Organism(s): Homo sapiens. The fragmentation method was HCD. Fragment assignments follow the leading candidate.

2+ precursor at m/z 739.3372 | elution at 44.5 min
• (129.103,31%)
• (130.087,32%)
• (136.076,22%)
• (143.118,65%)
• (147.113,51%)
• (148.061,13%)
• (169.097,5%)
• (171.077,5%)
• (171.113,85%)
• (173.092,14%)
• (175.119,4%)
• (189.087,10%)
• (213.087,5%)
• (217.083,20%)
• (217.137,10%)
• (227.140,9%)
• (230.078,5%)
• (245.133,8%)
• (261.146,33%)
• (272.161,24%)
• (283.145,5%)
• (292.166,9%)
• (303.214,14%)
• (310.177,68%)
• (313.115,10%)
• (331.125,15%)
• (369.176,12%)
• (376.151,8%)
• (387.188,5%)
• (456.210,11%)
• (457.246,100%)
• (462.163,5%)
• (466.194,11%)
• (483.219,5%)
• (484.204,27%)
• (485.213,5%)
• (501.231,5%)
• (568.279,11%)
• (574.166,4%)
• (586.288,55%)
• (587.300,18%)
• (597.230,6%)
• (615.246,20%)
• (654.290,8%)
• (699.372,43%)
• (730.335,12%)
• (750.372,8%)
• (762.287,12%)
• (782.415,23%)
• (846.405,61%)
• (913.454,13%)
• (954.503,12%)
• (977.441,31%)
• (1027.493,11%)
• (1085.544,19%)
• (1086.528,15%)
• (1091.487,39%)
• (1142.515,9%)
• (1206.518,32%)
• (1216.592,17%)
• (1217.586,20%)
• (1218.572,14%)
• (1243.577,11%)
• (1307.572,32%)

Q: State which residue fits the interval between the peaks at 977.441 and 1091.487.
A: A residue mass of 114.043, that of asparagine (N), matches the observed gap of 114.046.

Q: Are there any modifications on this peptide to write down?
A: Yep: oxidation on M7.

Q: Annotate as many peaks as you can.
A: 147.113 (y1 +K); 310.177 (y2 +Y); 457.246 (y3 +F); 586.288 (y4 +E); 699.372 (y5 +L); 846.405 (y6 +M[+15.9949]); 977.441 (y7 +M); 1091.487 (y8 +N); 1206.518 (y9 +D); 1307.572 (y10 +T); 654.290 (y10++); 171.113 (b2 +VA); 272.161 (b3 +T); 387.188 (b4 +D); 501.231 (b5 +N); 129.103 (y1-H2O); 130.087 (y1-NH3); 292.166 (y2-H2O); 568.279 (y4-H2O); 782.415 (y6-CH4SO); 913.454 (y7-CH4SO); 1027.493 (y8-CH4SO); 1142.515 (y9-CH4SO); 369.176 (b4-H2O); 483.219 (b5-H2O); 484.204 (b5-NH3); 615.246 (b6-NH3); 762.287 (b7-NH3); 143.118 (a2); 730.335 (precursor-H2O++); 173.092 (internal-AT); 189.087 (internal-TD-CO); 217.083 (internal-TD); 230.078 (internal-DN); 313.115 (internal-TDN-H2O); 331.125 (internal-TDN); 462.163 (internal-TDNM); 136.076 (imm(Y))

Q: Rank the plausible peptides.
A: VATDNMM[+15.9949]LEFYK - confident

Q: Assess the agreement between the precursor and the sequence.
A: Since the calculated m/z is 739.3387, the error works out to -2.1 ppm.

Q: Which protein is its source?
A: Rho GTPase-activating protein 44 (ARHGAP44, Q17R89), residues 494 to 505.